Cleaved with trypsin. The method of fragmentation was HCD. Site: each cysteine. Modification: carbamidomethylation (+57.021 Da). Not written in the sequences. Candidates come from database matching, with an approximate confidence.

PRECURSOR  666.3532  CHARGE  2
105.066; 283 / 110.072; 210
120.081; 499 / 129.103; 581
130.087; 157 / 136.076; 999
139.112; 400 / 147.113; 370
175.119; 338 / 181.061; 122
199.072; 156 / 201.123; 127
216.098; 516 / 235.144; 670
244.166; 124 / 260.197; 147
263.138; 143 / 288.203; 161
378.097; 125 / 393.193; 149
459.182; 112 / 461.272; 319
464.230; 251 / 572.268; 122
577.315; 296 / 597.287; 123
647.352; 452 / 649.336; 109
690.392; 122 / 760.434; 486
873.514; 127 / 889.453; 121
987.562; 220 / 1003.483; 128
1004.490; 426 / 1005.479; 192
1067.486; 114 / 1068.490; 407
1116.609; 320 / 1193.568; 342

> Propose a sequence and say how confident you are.
SQENIIWSNLK (almost certain)

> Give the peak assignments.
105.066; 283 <none> / 110.072; 210 <none>
120.081; 499 <none> / 129.103; 581 <y1-18>
130.087; 157 <y1-17> / 136.076; 999 <none>
139.112; 400 <none> / 147.113; 370 <y1>
175.119; 338 <none> / 181.061; 122 <none>
199.072; 156 <b2-17> / 201.123; 127 <none>
216.098; 516 <b2> / 235.144; 670 <none>
244.166; 124 <none> / 260.197; 147 <y2>
263.138; 143 <none> / 288.203; 161 <none>
378.097; 125 <none> / 393.193; 149 <none>
459.182; 112 <b4> / 461.272; 319 <y4>
464.230; 251 <none> / 572.268; 122 <b5>
577.315; 296 <none> / 597.287; 123 <none>
647.352; 452 <y5> / 649.336; 109 <none>
690.392; 122 <none> / 760.434; 486 <y6>
873.514; 127 <y7> / 889.453; 121 <none>
987.562; 220 <y8> / 1003.483; 128 <none>
1004.490; 426 <none> / 1005.479; 192 <none>
1067.486; 114 <none> / 1068.490; 407 <none>
1116.609; 320 <y9> / 1193.568; 342 <none>

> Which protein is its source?
Thrombospondin-4 (THBS4, P35443), residues 927 to 937.

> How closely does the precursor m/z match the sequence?
Calculated m/z: 666.3513; error: +2.8 ppm.